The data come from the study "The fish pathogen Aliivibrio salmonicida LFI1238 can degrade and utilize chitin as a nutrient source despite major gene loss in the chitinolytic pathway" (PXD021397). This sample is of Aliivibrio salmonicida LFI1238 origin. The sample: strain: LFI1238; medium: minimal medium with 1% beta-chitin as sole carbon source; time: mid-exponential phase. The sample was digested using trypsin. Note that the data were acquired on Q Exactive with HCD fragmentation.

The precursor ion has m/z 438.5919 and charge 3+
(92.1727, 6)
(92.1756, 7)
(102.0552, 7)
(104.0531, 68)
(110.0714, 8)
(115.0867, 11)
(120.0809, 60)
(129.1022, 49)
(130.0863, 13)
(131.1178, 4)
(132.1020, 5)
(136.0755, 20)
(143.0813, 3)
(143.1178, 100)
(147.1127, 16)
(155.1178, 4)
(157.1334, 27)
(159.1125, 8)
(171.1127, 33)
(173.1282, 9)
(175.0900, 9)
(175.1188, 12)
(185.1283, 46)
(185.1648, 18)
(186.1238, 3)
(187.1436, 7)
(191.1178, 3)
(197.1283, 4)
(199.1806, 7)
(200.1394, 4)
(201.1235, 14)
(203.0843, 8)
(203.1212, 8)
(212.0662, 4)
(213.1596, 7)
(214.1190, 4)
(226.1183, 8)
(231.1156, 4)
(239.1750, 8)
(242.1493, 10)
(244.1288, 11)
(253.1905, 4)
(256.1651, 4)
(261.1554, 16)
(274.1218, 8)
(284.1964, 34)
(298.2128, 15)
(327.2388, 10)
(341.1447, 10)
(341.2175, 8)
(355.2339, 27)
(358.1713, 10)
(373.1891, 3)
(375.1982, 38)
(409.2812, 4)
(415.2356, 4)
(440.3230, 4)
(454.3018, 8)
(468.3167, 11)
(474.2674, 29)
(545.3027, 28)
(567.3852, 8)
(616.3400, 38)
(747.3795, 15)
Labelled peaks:
147.1127  y1 +K
261.1554  y2 +N
375.1982  y3 +N
474.2674  y4 +V
545.3027  y5 +A
616.3400  y6 +A
747.3795  y7 +M
171.1127  b2 +GL
284.1964  b3 +I
355.2339  b4 +A
468.3167  b5 +L
567.3852  b6 +V
129.1022  y1-H2O
130.0863  y1-NH3
244.1288  y2-NH3
358.1713  y3-NH3
143.1178  a2
327.2388  a4
440.3230  a5
115.0867  AA-CO internal
143.0813  AA internal
157.1334  IA-CO internal
175.0900  MA-CO internal
185.1283  IA internal
185.1648  LV-CO internal
186.1238  VN-CO internal
203.0843  MA internal
203.1212  VM-CO internal
213.1596  LV internal
214.1190  VN internal
231.1156  VM internal
242.1493  AAV internal
274.1218  MAA internal
298.2128  LIA internal
373.1891  VMAA internal
415.2356  ALVM internal
104.0531  M immonium
Top candidate: GLIALVMAAVNNK - 99%
Modified residues: none | Calculated monoisotopic mass: 1312.7537 Da | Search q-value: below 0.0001 | Protein: Fe-S metabolism associated domain-containing protein (VSAL_I0689, B6EGF8) | Protein positions: 87-99 | Organism: Aliivibrio salmonicida | Precursor neutral mass: 1312.754 Da | Residues whose order the peaks leave open: G1-L2